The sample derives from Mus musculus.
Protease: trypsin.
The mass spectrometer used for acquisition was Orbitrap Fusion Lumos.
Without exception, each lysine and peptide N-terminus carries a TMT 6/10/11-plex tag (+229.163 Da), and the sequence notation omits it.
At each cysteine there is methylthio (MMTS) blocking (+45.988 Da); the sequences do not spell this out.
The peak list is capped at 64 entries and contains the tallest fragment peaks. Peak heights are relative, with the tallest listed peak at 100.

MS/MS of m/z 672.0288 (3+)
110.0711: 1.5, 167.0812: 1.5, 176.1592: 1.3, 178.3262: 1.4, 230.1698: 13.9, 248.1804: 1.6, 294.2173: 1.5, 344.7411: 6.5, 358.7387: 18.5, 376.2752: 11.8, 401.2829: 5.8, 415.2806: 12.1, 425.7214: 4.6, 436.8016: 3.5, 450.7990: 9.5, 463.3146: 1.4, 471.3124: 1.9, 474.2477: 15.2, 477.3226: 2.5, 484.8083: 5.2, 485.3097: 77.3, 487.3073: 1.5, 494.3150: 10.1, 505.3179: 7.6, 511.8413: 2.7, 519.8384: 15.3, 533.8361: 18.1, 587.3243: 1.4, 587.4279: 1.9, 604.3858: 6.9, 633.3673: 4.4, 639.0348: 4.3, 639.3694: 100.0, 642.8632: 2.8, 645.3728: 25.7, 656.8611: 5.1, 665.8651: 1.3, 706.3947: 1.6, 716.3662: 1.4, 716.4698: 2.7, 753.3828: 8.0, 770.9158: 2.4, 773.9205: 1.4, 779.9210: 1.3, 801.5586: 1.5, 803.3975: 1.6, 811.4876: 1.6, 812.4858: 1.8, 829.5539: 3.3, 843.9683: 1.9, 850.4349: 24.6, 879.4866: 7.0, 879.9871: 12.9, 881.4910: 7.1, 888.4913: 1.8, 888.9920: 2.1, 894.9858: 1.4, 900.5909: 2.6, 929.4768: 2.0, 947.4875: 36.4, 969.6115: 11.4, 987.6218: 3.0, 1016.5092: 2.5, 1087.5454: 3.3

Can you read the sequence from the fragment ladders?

For precursor m/z 672.0288 and charge 3+: neutral mass 2013.065 Da.

y ladder, read from the C-terminal end, beginning with water plus a proton (19.018):
y1 376.2752: +357.2574 = K(+229.16)
y2 505.3179: +129.0427 = E
y3 604.3858: +99.0679 = V
y4 753.3828: +148.9970 = C(+45.99)
y5 850.4349: +97.0521 = P
y6 947.4875: +97.0526 = P
MH+ - last y ion: 1066.58 = a stretch that the mass alone does not identify

b series from the N-terminal end, starting value H+ (1.007):
b1 587.4279: +586.4206 = K(+229.16) with the terminal +229.16
b2 716.4698: +129.0419 = E
b3 829.5539: +113.0841 = L/I
b4 900.5909: +71.0370 = A

Joining the ladders at b 900.5909 and y 947.4875: 167.00 = S(+79.97)

With a calculated mass of 2013.065 Da, KEIAS(ph)PPCVEK is the matched peptide. Telling L from I takes more than these masses.

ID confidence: 99%
Peak assignments: intact tag (230.1698) | b1++ (294.2173) | b2++ (358.7387) | y1 (376.2752) | b3++ (415.2806) | y5++ (425.7214) | b4++ (450.7990) | y6++ (474.2477) | b5-H3PO4++ (485.3097) | y2-H2O (487.3073) | y2 (505.3179) | b6-H3PO4++ (533.8361) | b1 (587.4279) | y3 (604.3858) | prec-H3PO4+++ (639.3694) | b8-H3PO4++ (656.8611) | b9-H3PO4++ (706.3947) | b2 (716.4698) | y4 (753.3828) | b10-H3PO4++ (770.9158) | a3 (801.5586) | b3 (829.5539) | y5 (850.4349) | b4 (900.5909) | y6-H2O (929.4768) | y6 (947.4875) | b5-H3PO4 (969.6115) | y7-H3PO4 (1016.5092) | y8-H3PO4 (1087.5454)